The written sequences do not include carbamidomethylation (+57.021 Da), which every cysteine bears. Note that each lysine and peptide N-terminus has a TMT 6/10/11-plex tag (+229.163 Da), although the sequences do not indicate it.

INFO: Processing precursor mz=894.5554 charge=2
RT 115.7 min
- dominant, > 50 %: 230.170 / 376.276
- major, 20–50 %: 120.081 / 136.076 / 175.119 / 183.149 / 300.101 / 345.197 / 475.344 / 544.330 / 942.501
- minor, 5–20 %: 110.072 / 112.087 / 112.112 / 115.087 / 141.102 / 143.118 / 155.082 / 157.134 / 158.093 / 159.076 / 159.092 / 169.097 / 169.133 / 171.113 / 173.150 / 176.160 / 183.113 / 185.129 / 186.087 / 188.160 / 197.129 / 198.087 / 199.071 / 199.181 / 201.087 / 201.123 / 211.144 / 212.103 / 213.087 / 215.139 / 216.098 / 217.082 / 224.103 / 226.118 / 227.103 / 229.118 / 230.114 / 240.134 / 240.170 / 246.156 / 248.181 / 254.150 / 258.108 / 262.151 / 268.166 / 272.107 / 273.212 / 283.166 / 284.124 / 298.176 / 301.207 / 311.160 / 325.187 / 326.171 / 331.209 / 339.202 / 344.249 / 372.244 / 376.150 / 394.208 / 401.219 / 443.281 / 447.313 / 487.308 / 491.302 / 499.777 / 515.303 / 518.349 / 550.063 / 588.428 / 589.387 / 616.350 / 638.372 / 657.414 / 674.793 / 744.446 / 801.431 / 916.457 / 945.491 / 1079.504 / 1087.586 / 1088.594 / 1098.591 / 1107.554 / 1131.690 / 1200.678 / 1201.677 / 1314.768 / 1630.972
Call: AAATISANSALIVK (near certain, 99%)
Modified residues: only the fixed ones
Molecular formula: C74[13C]8H144N18[15N]2O23
Calculated mass: 1787.0922 Da
Share of listed intensity explained: 31%
Stretches of unproven order: A7-A10
Fragment matches:
230.170 → intact tag
273.212 → a1
301.207 → b1
344.249 → a2
372.244 → b2
376.276 → y1
443.281 → b3
475.344 → y2
544.330 → b4
588.428 → y3
657.414 → b5
744.446 → b6
1087.586 → b10
1088.594 → b10 13C
1131.690 → y9
1200.678 → b11
1201.677 → b11 13C

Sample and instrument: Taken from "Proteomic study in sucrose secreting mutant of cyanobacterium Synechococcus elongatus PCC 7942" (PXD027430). Source species: Synechococcus elongatus PCC 7942 = FACHB-805. Peptides were generated by digestion with trypsin. Instrument for these spectra: Q Exactive HF.